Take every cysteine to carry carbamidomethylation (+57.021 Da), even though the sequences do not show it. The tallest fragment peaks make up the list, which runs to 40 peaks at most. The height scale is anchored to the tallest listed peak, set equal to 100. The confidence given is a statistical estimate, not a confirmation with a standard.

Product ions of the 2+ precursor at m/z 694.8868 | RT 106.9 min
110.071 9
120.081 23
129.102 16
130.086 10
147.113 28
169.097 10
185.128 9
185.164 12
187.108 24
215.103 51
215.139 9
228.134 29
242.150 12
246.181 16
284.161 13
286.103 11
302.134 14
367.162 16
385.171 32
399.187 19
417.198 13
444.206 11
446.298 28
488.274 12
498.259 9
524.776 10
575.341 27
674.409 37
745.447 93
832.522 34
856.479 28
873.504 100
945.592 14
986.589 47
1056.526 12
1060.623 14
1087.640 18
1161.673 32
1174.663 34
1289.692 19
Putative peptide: VDSTLQAVESLVK (prob. 99%)
Mods: none | Monoisotopic mass: 1387.7559 Da | Mass error: +2.3 ppm | Matched intensity: 70% | Bond coverage: 11 of 12 | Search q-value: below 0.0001 | Order not shown by the fragments: S10-L11
Fragment annotation: 129.102 = y1-18; 130.086 = y1-17; 147.113 = y1; 187.108 = a2; 215.103 = b2; 215.139 = int TL; 242.150 = int LQ; 246.181 = y2; 302.134 = b3; 385.171 = b4-18; 417.198 = int DSTL; 446.298 = y4; 498.259 = b5-18; 575.341 = y5; 674.409 = y6; 745.447 = y7; 856.479 = y8-17; 873.504 = y8; 986.589 = y9; 1087.640 = y10; 1174.663 = y11; 1289.692 = y12

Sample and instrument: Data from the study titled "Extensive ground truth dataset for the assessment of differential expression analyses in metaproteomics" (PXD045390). The digestion used trypsin. Fragmentation by HCD; spectra measured on Orbitrap Exploris 480.